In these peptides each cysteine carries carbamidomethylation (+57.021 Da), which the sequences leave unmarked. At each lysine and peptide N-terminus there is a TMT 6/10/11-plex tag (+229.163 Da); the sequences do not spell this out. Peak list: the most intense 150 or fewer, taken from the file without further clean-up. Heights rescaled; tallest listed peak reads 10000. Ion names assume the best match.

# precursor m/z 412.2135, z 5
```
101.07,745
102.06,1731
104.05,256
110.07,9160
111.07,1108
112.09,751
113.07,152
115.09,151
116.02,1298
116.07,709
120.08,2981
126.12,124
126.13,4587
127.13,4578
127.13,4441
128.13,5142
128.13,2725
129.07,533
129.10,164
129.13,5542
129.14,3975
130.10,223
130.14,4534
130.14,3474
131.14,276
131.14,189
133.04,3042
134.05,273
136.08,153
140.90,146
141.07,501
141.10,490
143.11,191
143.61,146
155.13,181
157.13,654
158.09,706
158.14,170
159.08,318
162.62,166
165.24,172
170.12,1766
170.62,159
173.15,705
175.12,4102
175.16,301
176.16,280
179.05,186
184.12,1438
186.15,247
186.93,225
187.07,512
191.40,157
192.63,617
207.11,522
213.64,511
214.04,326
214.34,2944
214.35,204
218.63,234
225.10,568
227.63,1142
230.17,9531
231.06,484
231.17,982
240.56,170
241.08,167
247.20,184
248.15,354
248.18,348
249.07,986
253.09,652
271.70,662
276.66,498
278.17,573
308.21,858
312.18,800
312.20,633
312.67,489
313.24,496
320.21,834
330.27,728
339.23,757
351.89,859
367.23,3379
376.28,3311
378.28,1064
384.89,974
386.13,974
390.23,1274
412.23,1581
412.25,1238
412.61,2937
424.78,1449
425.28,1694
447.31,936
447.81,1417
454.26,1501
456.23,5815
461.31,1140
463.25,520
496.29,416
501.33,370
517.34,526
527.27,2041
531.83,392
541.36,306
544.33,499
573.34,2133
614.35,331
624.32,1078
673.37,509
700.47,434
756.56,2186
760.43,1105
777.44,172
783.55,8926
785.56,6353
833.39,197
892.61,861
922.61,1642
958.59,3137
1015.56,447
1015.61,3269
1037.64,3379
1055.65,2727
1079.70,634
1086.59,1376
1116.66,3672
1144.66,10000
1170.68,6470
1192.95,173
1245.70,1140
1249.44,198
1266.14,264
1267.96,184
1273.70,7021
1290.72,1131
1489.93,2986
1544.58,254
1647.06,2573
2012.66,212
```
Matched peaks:
- 102.06: immonium E
- 110.07: immonium H
- 111.07: immonium H 13C
- 112.09: immonium R-17
- 120.08: immonium F
- 126.12: tag reporter
- 126.13: tag reporter
- 127.13: tag reporter
- 127.13: tag reporter
- 128.13: tag reporter
- 128.13: tag reporter
- 129.13: tag reporter
- 129.14: tag reporter
- 130.14: tag reporter
- 130.14: tag reporter
- 131.14: tag reporter
- 131.14: tag reporter
- 133.04: immonium C(cam)
- 134.05: immonium C(cam) 13C
- 158.09: y1-17
- 175.12: y1
- 184.12: b1^2+
- 218.63: b2-18^2+
- 227.63: b2^2+
- 230.17: whole tag
- 231.17: whole tag 13C
- 312.18: y2
- 312.67: y6^2+
- 339.23: a1
- 367.23: b1
- 454.26: b2
- 456.23: y4
- 527.27: y5
- 544.33: internal KGE
- 573.34: a3
- 624.32: y6
- 673.37: internal KGEE
- 958.59: b4
- 1015.61: b5
- 1116.66: a6
- 1144.66: b6
- 1245.70: a7
- 1273.70: b7
Potential peptides:
1. HSFKGEECPAGSHR 0.99
Theoretical neutral mass: 2056.0314 Da
Error: -0.2 ppm
Cleavages seen: 11 of 13
Taxon: Homo sapiens
Neutral mass: 2056.031 Da

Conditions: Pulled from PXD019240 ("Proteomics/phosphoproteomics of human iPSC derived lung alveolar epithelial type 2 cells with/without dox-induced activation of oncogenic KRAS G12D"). This sample is of Homo sapiens origin. Experimental condition: strain: iPSC line with NKX2-1 GFP and SFTPC tdTomato reporters; material: iPSC-derived alveolar epithelial type 2 cells; genotype: doxycycline-inducible KRAS G12D in AAVS1; extract: whole proteome; tmt mix: doxycycline vs vehicle. The protease here was trypsin. Instrument used: Q Exactive HF-X. Charge deconvolution was applied to those fragments whose charge was readable.